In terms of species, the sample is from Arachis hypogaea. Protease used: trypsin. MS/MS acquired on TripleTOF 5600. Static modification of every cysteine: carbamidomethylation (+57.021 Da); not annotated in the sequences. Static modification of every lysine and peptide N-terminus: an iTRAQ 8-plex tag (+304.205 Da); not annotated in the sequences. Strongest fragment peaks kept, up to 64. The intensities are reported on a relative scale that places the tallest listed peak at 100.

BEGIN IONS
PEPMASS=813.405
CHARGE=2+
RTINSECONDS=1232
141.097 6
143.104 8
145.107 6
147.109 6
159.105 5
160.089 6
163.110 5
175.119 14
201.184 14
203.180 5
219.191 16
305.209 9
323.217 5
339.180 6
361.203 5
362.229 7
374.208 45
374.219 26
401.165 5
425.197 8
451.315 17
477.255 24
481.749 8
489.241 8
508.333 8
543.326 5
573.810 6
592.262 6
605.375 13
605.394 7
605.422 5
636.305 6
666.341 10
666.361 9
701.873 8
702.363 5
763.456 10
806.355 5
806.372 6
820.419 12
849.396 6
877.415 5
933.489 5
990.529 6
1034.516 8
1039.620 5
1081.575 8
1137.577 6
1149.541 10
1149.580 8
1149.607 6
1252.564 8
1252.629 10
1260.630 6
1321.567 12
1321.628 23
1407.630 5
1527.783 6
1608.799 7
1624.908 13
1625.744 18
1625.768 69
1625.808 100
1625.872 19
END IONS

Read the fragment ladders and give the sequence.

Precursor at m/z 813.405 and 2+, hence neutral mass 1624.795 Da.

y ions in order from the C-terminus, measured from water plus a proton (19.018):
y1 175.119: +156.101 = R
y3 374.219: +199.100 = possibly A + Q
y4 489.241: +115.022 = maybe D
y5 636.305: +147.064 = F
y7 820.419: +184.114 = possibly A + L/I
y9 1034.516: +214.097 = possibly D + V
y10 1149.541: +115.025 = D
The whole peptide (MH+) lies 476.26 above the last y ion, matching possibly D + G, after taking off the terminal +304.21

b ions in order from the N-terminus, measured from a proton (1.007):
b1 362.229: +361.222 = G with the terminal +304.21
b2 477.255: +115.026 = maybe D
b 806.372: +329.117 = a gap (residues unknown)
b 877.415: +71.043 = A
b 1137.577: +260.162 = possibly F + L/I

Across the two ladders, b 877.415 to the complement of y 636.305: 113.09 = L/I

These singly charged ions give only part of the sequence: G(115.026 Da)D(214.097 Da)ALF(115.022 Da)(199.100 Da)R. Any L could be I.

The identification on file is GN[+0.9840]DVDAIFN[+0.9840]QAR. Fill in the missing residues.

115.026 = N[+0.9840] (calculated 115.027)
214.097 = VD (calculated 214.095)
115.022 = N[+0.9840] (calculated 115.027)
199.100 = QA (calculated 199.096)
Calculated mass 1624.800 Da; observed 1624.795 Da.

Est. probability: 95%
Explained peaks:
175.119 y1
305.209 cleaved tag
362.229 b1
374.219 y3
477.255 b2
489.241 y4
636.305 y5
806.372 b5
820.419 y7
877.415 b6
1034.516 y9
1137.577 b8
1149.541 y10
1252.564 b9